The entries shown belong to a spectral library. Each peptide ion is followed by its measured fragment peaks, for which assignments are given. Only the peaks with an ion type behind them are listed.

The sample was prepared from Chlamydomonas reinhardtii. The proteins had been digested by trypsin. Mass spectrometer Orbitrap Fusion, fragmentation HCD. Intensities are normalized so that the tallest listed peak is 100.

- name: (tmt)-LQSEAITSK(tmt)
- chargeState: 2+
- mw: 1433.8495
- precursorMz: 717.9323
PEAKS
230.171 100.0 intact tag
315.260 31.9 a(1)
343.255 61.2 b(1)
376.276 28.0 y(1)
443.319 8.2 a(2)
463.309 34.6 y(2)
471.314 50.0 b(2)
530.354 6.6 a(3)
558.346 20.6 b(3)
564.357 75.0 y(3)
659.394 13.2 a(4)
677.441 35.3 y(4)
687.389 56.5 b(4)
708.931 44.7 prec-H2O++
709.426 45.7 prec-NH3++
730.428 6.4 a(5)
748.478 52.0 y(5)
758.427 64.0 b(5)
843.518 7.3 a(6)
871.511 56.3 b(6)
877.522 22.9 y(6)
964.553 54.5 y(7)
972.557 24.6 b(7)
1059.595 10.4 b(8)
1074.607 8.1 y(8)-H2O
1075.588 12.6 y(8)-NH3
1092.612 54.9 y(8)
$$$$
Posterior probability: 0.99